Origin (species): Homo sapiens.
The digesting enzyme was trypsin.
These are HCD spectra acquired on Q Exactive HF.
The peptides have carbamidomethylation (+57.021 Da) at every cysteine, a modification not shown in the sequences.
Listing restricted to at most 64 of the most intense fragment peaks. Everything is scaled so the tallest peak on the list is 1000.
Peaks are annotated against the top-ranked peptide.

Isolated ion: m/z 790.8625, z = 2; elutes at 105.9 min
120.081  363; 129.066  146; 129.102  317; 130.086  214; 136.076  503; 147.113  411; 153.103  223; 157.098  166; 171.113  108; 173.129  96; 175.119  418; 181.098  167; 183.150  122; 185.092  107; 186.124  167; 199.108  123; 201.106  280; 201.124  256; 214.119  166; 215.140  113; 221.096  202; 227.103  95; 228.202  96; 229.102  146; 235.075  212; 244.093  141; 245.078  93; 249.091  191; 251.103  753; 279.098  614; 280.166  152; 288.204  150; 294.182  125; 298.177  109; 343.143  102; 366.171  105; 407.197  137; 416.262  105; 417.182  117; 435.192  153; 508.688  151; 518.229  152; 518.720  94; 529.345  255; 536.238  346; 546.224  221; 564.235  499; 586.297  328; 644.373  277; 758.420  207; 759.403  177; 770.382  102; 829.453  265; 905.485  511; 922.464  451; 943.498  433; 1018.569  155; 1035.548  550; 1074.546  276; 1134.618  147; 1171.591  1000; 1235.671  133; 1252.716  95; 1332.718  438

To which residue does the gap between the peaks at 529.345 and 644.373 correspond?
The distance between the peaks is 115.028, which fits the residue mass of aspartate (D), 115.027.

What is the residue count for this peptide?
It has 13 residues.

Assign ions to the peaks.
y1 +R (175.119), y2 +L (288.204), y3 +Q (416.262), y4 +L (529.345), y5 +D (644.373), y6 +N (758.420), y7 +A (829.453), y8 +N (943.498), y9 +M (1074.546), y10 +P (1171.591), y10++ (586.297), b2 +DY (279.098), a2 (251.103), int PMN (343.143), Imm-Y (136.076)

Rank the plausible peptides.
DYMPMNANDLQLR - 99%

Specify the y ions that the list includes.
y1, y2, y3, y4, y5, y6, y7, y8, y9 and y10.

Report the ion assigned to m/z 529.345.
m/z 529.345 is labelled y4, which refers to the last 4 residues (LQLR), charge 1+.